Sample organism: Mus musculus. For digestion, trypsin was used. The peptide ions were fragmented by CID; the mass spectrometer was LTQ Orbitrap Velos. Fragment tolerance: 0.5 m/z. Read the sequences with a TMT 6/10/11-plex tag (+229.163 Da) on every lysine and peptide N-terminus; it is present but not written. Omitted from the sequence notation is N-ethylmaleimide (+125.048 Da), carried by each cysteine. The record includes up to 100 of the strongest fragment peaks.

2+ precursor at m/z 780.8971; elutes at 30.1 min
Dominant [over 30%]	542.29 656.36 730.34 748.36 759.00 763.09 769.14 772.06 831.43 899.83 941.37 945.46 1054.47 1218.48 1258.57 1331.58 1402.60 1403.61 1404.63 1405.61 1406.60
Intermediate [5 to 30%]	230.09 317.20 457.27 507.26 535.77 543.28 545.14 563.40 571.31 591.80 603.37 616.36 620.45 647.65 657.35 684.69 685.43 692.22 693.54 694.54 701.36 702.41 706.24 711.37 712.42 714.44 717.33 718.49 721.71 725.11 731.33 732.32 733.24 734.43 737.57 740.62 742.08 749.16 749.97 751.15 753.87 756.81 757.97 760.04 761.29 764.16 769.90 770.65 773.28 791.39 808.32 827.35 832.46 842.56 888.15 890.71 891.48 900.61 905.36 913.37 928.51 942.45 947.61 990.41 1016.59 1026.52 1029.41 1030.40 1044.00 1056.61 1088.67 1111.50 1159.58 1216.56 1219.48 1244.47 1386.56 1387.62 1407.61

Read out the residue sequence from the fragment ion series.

A precursor at m/z 780.8971 with charge 2+ means a neutral mass of 1559.780 Da.

Reading the y ions from the C-terminus, with water plus a proton (19.018) as the start:
y? 507.26: +488.24 = possibly K(+229.16) + M
y? 620.45: +113.19 = L/I
y? 734.43: +113.98 = N
y? 831.43: +97.00 = P
y? 945.46: +114.03 = N
y? 1016.59: +71.13 = A
y? 1244.47: +227.88 = C(+125.05)
Last y ion to MH+: 316.32 = S with the terminal +229.16

We read the b series from the N-terminus, starting from a proton (1.007):
b1 317.20: +316.19 = S with the terminal +229.16
b2 545.14: +227.94 = C(+125.05)
b3 616.36: +71.22 = A
b4 730.34: +113.98 = N
b5 827.35: +97.01 = P
b6 941.37: +114.02 = N
b7 1054.47: +113.10 = L/I
b8 1111.50: +57.03 = G
b9 1258.57: +147.07 = F
b10 1386.56: +127.99 = Q
Gap from the last b ion to MH+ - H2O: 156.22 = R

So the match is SCANPNLGFQR, and its mass works out to 1559.772 Da. The ladders do not distinguish L from I.

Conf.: near certain
Ion assignments: 772.06 is prec-H2O++, 730.34 is b4, 831.43 is y7, 1054.47 is b7, 941.37 is b6, 1258.57 is b9, 945.46 is y8, 827.35 is b5, 1386.56 is b10, 1244.47 is y10, 734.43 is y6, 1111.50 is b8, 545.14 is b2, 731.33 is b4 iso1, 616.36 is b3, 832.46 is y7 iso1, 1016.59 is y9, 717.33 is y6-NH3, 507.26 is y4, 1387.62 is b10 iso1, 317.20 is b1, 620.45 is y5, 942.45 is b6 iso1